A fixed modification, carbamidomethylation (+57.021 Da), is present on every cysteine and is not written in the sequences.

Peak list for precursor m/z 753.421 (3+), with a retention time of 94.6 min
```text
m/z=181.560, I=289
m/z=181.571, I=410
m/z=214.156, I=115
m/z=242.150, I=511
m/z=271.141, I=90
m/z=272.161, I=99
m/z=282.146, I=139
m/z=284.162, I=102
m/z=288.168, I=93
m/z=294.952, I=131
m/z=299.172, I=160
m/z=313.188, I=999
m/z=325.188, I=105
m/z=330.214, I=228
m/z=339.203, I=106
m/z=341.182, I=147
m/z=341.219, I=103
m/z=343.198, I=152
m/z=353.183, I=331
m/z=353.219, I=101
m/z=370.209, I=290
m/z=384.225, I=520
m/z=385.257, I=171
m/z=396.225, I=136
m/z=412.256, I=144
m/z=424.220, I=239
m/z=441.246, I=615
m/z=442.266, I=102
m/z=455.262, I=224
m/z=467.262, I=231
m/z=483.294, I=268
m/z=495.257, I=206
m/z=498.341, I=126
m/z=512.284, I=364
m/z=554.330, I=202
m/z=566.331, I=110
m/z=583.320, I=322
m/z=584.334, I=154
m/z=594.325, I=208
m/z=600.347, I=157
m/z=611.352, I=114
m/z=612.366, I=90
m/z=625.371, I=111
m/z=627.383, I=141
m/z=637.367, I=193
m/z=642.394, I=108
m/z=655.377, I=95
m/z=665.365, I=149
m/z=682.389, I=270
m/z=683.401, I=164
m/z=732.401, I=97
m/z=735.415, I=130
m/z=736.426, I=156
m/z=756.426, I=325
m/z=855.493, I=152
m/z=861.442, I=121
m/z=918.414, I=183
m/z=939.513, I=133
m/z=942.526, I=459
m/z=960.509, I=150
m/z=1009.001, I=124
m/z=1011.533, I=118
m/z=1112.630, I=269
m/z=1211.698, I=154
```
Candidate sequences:
1. LLDK(+42.01)IAQDIFVVENK(+42.01)TATR (30%)
2. other (70%)
Peak labels: 960.51 is y8 | 939.51 is b8 | 861.44 is y7 | 732.40 is y6

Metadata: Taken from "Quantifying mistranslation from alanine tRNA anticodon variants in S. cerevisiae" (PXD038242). Species of origin: Saccharomyces cerevisiae. Conditions of this sample: material: cells; medium: medium lacking leucine and uracil. Digest: trypsin. Acquisition details: instrument Orbitrap Eclipse, fragmentation HCD.